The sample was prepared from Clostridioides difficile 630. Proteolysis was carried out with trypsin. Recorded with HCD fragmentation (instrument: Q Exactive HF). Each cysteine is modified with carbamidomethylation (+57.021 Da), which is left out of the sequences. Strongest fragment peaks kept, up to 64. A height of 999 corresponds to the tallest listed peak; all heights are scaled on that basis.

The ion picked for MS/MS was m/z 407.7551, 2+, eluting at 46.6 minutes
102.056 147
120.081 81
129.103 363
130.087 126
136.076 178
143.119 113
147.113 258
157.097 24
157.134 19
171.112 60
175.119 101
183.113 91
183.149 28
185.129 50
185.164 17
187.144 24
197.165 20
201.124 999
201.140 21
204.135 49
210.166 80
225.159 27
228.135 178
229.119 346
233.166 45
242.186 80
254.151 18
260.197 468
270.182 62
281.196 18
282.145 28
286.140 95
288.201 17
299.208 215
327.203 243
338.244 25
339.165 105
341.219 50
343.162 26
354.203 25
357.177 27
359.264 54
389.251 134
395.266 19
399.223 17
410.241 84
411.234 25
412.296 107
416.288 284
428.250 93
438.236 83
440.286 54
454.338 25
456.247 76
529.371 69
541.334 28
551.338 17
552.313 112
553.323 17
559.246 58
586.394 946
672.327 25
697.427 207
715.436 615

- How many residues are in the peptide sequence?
  It has 8 residues.

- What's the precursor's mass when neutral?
  813.496 Da, where the mass equals 2 times (m/z − 1.00728).

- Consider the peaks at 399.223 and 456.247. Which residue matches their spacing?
  The spacing comes out at 57.024. That corresponds to glycine (G), residue mass 57.021.

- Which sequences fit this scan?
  {"VEGIGVLK": "high, 99%"}

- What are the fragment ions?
  102.06 (immonium E) | 129.10 (y1-H2O) | 130.09 (y1-NH3) | 143.12 (int. GI-CO) | 147.11 (y1) | 157.10 (int. GV) | 171.11 (int. GI) | 201.12 (a2) | 228.14 (int. GIG) | 229.12 (b2) | 242.19 (y2-H2O) | 260.20 (y2) | 270.18 (int. IGV) | 286.14 (b3) | 327.20 (int. GIGV) | 357.18 (int. EGIG) | 359.26 (y3) | 399.22 (b4) | 416.29 (y4) | 428.25 (a5) | 438.24 (b5-H2O) | 456.25 (b5) | 529.37 (y5) | 586.39 (y6) | 697.43 (y7-H2O) | 715.44 (y7)

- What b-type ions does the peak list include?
  b2, b3, b4 and b5.

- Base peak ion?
  Identity of m/z 201.124: a2 - the first 2 residues (VE), charge 1+, minus CO.

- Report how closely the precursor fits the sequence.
  Theoretical m/z 407.7553; mass error -0.4 ppm.